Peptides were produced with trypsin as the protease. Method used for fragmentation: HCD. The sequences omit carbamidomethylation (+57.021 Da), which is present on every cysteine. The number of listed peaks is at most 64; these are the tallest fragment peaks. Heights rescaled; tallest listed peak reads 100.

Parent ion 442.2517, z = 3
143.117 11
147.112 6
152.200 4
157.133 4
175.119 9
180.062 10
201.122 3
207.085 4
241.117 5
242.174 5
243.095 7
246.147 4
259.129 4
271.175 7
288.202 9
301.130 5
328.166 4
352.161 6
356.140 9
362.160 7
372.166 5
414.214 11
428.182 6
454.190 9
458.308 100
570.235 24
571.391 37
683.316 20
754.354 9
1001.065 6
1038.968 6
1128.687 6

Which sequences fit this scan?
SMHVDLALGLLR
Confidence: 99%
Other contenders: none

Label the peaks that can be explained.
175.119 y1, 271.175 y2-17, 288.202 y2, 352.161 int. HVD, 356.140 b3, 458.308 y4, 570.235 b5, 571.391 y5, 683.316 b6, 754.354 b7

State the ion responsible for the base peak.
The peak at m/z 458.308 belongs to y4, i.e. the last 4 residues (GLLR), charge 1+.